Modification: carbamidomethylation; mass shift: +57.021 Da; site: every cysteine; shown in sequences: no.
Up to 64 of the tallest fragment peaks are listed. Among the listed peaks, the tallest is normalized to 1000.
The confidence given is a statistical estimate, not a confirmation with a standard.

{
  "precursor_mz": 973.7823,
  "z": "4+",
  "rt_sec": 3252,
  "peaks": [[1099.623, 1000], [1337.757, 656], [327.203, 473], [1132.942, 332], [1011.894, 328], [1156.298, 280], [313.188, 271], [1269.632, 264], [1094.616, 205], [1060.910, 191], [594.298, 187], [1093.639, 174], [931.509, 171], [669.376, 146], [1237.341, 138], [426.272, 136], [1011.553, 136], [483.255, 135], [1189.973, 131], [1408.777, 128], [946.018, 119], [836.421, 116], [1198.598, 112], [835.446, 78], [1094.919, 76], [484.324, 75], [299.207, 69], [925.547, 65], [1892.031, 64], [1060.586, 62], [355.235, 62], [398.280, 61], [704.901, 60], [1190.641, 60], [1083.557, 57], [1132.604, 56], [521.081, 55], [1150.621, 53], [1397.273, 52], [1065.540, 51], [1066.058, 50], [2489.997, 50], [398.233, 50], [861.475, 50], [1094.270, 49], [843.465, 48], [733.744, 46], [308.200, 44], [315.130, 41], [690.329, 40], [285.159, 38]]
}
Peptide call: AIAAVADTFGALPARPGDPPLPGAEKAPFPAPSKEPVIR, fairly high, 90%
Error: -1.2 ppm | Explained intensity: 63% | Bonds covered: 13 of 38 | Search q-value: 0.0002 | Precursor neutral mass: 3891.100 Da | Stretches of unproven order: A1-A4, G10-D18, P19-L21, P22-K26, P28-F29, P30-A31, P32-E35, P36-R39
Fragment ions:
484.324: y4
925.547: y8
1093.639: y10
1337.757: y12
669.376: y12 2+
1408.777: y13
704.901: y13 2+
946.018: y18 2+
1099.623: y21 2+
1011.553: y30 3+
1060.586: y31 3+
1094.270: y32 3+
1132.604: y33 3+
1156.298: y34 3+
327.203: b4
426.272: b5
299.207: a4
313.188: int. PSK
355.235: int. IAAV
483.255: int. PGAEK
594.298: int. PARPGD
1011.894: y30 3+ iso1

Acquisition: The sample derives from Caulobacter vibrioides. Conditions of this sample: strain: NA1000 derivative; material: cells; extract: anti-FLAG co-immunoprecipitation after formaldehyde crosslinking. Cleavage enzyme: trypsin. The spectra come from Q Exactive Plus, and fragmentation was by HCD.